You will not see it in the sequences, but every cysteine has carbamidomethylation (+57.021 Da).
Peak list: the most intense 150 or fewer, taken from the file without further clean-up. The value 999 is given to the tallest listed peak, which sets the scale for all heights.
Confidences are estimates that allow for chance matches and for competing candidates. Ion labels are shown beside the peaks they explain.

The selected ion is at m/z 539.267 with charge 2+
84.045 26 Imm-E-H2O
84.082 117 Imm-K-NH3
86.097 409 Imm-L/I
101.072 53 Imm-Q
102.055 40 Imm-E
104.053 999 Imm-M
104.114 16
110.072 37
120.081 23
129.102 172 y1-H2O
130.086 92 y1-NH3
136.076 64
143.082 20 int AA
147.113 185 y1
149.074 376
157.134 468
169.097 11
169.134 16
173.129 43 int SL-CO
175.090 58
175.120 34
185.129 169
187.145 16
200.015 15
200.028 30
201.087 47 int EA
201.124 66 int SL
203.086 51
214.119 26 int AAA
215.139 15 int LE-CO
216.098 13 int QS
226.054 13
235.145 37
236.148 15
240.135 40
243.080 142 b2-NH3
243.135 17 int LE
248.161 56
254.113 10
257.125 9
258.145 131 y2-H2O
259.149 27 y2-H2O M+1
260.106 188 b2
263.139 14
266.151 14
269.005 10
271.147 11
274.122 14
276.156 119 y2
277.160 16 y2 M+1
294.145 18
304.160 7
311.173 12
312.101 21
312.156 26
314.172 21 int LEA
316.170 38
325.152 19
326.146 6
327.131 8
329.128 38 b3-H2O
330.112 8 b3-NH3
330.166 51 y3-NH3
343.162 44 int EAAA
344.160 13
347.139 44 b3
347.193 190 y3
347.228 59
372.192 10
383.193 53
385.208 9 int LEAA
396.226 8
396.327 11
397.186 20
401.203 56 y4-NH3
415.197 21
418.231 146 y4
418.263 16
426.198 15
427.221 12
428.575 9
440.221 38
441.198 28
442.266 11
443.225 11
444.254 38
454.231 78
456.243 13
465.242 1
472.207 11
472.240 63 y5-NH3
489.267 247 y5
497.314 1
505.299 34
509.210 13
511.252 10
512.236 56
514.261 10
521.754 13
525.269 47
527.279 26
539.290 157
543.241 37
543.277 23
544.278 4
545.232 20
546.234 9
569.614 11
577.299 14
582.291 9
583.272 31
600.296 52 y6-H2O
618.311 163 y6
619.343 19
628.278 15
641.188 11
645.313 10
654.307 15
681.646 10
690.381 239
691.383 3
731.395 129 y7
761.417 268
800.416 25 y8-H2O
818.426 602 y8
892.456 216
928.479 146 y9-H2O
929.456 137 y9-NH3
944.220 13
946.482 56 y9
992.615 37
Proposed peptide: MQSLEAAAEK, probability 0.99
Modified residues: none
Molecular formula: C44H76N12O17S
Calculated mass: 1076.5172 Da
Share of listed intensity explained: 59%
Bond coverage: 9 of 9
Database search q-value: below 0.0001
Precursor neutral mass: 1076.519 Da
Residues the ladder does not order: none
Likely co-fragmented peptide: AIMAANSAVTK, 2+, precursor 538.79. Ions: b2 185.129, y2 248.161, b3 316.170, y3 347.228, y4 418.263, y5 505.299, y6 619.343, y7 690.381, y8 761.417, y9 892.456

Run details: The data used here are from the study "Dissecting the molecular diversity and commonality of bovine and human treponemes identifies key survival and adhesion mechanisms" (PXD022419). Sample details: organism: Treponema phagedenis; material: cell pellet. enzyme=trypsin. Acquisition instrument: Q Exactive.